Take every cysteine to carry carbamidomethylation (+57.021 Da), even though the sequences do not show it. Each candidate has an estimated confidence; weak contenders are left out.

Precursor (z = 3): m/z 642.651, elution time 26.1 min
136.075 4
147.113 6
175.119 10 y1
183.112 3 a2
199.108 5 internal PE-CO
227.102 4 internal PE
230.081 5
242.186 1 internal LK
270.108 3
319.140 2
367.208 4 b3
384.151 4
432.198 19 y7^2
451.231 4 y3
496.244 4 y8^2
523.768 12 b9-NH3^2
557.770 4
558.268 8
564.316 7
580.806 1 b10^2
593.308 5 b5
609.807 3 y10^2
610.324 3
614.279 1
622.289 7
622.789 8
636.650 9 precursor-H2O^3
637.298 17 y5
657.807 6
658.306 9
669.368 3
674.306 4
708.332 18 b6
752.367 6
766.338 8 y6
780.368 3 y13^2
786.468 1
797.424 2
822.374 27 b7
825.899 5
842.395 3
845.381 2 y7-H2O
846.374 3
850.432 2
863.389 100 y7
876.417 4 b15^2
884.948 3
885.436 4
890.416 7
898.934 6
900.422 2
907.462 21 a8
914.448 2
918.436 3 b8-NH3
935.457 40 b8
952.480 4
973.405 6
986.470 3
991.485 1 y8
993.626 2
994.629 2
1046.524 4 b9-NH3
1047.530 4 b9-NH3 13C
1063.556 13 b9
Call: (pyro)-QVRPEDNLKPEGEFER, 99%
Molecular formula: C83H128N24O29
Share of listed intensity explained: 71%
Protein: Uncharacterized protein (NEZAVI_LOCUS3782, A0A9P0H2R7)
Order not fixed by the main ion series: Q1-R3, P4-E5, G12-E13, F14-E15

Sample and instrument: organism=Nezara viridula. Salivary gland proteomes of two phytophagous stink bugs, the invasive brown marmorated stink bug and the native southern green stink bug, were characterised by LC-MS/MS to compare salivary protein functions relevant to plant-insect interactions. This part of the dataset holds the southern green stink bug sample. The sample: material: salivary glands; sex and stage: mature female; extract: soluble protein extract, trypsin digest. Enzyme used for proteolysis: trypsin. Data acquired on Q Exactive Plus.